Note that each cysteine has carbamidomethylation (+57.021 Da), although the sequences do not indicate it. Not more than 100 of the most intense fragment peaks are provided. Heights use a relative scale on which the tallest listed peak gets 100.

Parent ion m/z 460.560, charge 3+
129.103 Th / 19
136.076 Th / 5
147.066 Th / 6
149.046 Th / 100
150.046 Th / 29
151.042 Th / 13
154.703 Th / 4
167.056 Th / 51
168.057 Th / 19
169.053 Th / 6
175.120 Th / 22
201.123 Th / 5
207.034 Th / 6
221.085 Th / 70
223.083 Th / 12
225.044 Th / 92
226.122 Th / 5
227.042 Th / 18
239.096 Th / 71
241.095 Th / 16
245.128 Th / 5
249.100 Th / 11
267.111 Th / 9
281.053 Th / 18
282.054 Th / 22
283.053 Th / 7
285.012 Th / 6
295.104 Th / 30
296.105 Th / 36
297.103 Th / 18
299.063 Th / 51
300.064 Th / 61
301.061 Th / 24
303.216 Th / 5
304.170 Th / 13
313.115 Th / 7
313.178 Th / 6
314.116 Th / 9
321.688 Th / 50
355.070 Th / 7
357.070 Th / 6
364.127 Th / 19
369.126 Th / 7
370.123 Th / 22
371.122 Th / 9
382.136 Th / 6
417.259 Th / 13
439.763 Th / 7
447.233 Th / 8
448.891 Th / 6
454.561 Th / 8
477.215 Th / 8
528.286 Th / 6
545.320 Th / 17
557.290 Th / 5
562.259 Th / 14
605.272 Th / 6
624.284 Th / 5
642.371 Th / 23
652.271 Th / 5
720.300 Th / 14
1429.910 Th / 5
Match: EHDLQDPQNKR (prob. 99%)
Molecular formula: C56H90N20O21
Matched intensity: 19%
Bond coverage: 7 of 10
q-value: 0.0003
Neutral mass: 1378.658 Da
Peak labels: 175.12 y_1 | 249.10 b_2-18 | 267.11 b_2 | 303.22 y_2 | 313.18 y_5-17(2+) | 321.69 y_5(2+) | 364.13 b_3-18 | 382.14 b_3 | 417.26 y_3 | 454.56 p-18(3+) | 477.22 b_4-18 | 528.29 y_4-17 | 545.32 y_4 | 557.29 y_9(2+) | 605.27 b_5-18 | 642.37 y_5 | 720.30 b_6-18

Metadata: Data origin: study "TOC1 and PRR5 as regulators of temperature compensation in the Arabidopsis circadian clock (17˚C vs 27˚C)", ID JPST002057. Material from Arabidopsis thaliana was analysed. Digested with trypsin. The instrument was Orbitrap Exploris 480, and the fragmentation method was HCD.